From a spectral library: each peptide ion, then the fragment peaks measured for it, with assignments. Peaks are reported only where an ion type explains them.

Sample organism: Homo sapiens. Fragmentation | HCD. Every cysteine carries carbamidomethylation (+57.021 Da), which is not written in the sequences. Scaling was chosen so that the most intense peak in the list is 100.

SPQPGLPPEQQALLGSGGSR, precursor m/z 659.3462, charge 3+
155.082	4	PG internal
175.119	6	y1
226.118	8	PQ internal
227.103	4	PE internal
257.125	4	QQ internal
313.151	5	b3
319.172	4	y3
324.157	7	PPE internal
376.194	10	y4
452.213	15	PPEQ internal
463.226	14	y5
467.226	4	b5
502.238	4	y6-18
503.222	4	y6-17
520.248	100	y6
562.302	9	b6-18
580.310	90	b6
633.331	68	y7
651.308	19	PPEQQA internal
677.362	5	b7
698.863	30	y14^2
746.416	40	y8
817.453	25	y9
903.455	14	b9
945.511	12	y10
1031.516	10	b10
1230.617	11	b12
Estimated confidence: very strong